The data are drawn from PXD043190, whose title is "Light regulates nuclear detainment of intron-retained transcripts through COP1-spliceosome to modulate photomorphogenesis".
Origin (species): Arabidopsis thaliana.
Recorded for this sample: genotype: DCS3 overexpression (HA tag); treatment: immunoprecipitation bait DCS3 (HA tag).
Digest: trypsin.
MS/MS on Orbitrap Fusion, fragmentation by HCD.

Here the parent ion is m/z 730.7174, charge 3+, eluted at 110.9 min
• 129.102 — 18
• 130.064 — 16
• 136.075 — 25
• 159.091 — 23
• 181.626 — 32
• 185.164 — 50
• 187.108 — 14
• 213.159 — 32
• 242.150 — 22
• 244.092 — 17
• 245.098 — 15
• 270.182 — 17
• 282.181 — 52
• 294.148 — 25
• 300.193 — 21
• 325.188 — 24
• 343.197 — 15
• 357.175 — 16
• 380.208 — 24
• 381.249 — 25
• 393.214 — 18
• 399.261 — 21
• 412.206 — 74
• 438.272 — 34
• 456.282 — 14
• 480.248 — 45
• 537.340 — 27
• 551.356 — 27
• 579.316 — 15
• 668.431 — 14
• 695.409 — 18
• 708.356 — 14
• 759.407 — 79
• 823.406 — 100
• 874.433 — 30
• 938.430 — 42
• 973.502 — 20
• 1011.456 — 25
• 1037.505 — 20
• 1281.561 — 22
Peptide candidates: {"VLSVVGILQDEVDPM(+15.99)VSVM(+15.99)K": 0.99}
Modified residues: oxidation on M15 and oxidation on M19; Formula: C95H164N22O32S2; Monoisotopic mass: 2189.1323 Da; Mass error: -0.9 ppm; Intensity explained: 77%; Bond coverage: 12 of 19; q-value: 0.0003; Measured neutral mass: 2189.130 Da
Annotation:
y2	294.148
y3	393.214
y4	480.248
y5	579.316
y7	823.406
y7²⁺	412.206
y8	938.430
y9	1037.505
y11	1281.561
b2	213.159
b3	300.193
b4	399.261
b7	668.431
y1-H2O	129.102
y7-CH4SO	759.407
y7-CH4SO²⁺	380.208
y8-CH4SO	874.433
y9-CH4SO	973.502
b3-H2O	282.181
b4-H2O	381.249
b6-H2O	537.340
a2	185.164
internal SV	187.108
internal LQ	242.150
internal QD	244.092
internal VGI	270.182
internal SVVG	343.197
internal LQD	357.175